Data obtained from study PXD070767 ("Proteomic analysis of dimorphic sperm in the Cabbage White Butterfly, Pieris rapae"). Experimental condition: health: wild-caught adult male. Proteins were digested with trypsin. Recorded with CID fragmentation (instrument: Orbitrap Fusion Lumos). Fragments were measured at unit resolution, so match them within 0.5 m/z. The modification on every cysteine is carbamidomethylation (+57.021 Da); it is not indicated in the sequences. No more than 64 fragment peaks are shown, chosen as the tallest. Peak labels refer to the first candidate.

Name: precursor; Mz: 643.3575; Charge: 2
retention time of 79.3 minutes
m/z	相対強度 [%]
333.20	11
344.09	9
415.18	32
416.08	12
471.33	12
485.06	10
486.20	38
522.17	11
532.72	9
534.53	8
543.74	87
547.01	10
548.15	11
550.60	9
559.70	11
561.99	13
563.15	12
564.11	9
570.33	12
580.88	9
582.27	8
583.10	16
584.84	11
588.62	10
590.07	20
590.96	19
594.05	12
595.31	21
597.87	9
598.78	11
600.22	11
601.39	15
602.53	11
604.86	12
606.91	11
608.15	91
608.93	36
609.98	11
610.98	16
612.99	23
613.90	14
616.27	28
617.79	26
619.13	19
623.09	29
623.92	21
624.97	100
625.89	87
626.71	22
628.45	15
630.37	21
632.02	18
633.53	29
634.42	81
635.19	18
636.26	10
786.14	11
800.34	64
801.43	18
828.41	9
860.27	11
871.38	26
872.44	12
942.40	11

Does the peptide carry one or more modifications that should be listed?
Yes. What should be reported: acetylation on the N-terminus.

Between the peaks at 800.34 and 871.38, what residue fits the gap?
The match is alanine (A): gap 71.04, residue mass 71.04.

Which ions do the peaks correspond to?
333.20 y3, 800.34 y8, 871.38 y9, 942.40 y10, 344.09 b3, 415.18 b4, 486.20 b5, 634.42 parent-18^2, 416.08 b4 13C, 801.43 y8 13C, 872.44 y9 13C

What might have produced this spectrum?
(ac)-STLAAPLSVAGTR (prob. 0.95)

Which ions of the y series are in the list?
y3, y8, y9 and y10.

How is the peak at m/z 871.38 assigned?
It is y9 at m/z 871.38: the last 9 residues (APLSVAGTR), charge 1+.

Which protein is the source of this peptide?
T-complex protein 1 subunit alpha (PIBRA_LOCUS2338, A0A9P0X620, Pieris brassicae), residues 2 to 14; it is shared, with other genes numbering 1.

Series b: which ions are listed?
b3, b4 and b5.